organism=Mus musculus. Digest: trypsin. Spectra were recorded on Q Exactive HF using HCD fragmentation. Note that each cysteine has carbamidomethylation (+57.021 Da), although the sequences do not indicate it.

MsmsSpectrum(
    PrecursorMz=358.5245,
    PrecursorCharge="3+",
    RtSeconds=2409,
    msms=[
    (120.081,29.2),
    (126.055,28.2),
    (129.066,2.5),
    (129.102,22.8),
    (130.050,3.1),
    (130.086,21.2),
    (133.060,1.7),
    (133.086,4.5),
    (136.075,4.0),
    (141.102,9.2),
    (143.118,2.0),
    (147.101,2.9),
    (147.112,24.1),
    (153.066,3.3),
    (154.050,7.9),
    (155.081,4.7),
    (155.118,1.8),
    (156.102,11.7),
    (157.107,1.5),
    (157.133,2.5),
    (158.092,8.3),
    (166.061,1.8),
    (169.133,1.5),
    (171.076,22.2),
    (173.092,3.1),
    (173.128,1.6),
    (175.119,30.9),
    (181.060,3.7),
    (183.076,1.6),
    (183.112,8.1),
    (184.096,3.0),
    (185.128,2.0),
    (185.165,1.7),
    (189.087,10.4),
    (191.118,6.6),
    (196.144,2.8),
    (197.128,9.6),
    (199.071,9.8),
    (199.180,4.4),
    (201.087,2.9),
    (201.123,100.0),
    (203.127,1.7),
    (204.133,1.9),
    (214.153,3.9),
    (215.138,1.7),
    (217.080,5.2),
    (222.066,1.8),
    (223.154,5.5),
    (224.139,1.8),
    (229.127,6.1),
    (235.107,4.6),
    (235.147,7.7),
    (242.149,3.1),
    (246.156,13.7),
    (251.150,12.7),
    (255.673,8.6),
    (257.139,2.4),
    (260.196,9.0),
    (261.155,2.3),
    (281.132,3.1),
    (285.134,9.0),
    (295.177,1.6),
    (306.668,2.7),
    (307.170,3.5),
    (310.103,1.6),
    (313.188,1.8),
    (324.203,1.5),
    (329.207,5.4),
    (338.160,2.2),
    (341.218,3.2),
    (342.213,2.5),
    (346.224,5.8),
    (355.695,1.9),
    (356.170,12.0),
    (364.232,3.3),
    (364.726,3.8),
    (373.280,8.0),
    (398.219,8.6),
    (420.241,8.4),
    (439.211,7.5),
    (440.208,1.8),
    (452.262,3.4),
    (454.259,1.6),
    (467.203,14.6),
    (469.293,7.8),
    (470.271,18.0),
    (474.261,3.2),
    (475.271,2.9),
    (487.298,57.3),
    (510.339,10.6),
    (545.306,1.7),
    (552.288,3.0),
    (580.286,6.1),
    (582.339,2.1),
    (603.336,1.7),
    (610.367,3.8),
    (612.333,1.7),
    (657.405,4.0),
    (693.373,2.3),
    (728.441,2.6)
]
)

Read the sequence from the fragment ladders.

The uncharged mass of the precursor at m/z 358.5245 (3+) is 1072.552 Da.

y ladder (C-terminus first), start = water + proton (19.018):
y1 147.112: +128.094 = K
y2 260.196: +113.084 = L/I
y3 373.280: +113.084 = L/I
y4 510.339: +137.059 = H
y5 657.405: +147.066 = F
y6 728.441: +71.036 = A
How far from the last y ion to MH+? 345.12 = an open gap

These singly charged ions give only part of the sequence: [345.12]AFHLLK. L = Leu or Ile.

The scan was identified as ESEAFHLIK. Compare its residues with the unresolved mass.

ESE accounts for the 345.12 gap (calc. 345.117).
Its calculated mass is 1072.555 Da, and the precursor gives 1072.552.

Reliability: firm
Fragment ions: 120.081: immonium F, 129.102: y1-H2O, 130.086: y1-NH3, 147.112: y1, 189.087: a2, 199.071: b2-H2O, 217.080: b2, 255.673: y4(2+), 260.196: y2, 329.207: y5(2+), 356.170: int AFH, 364.232: int HLI, 364.726: y6(2+), 373.280: y3, 398.219: int FHL, 420.241: y7-H2O(2+), 510.339: y4, 657.405: y5, 728.441: y6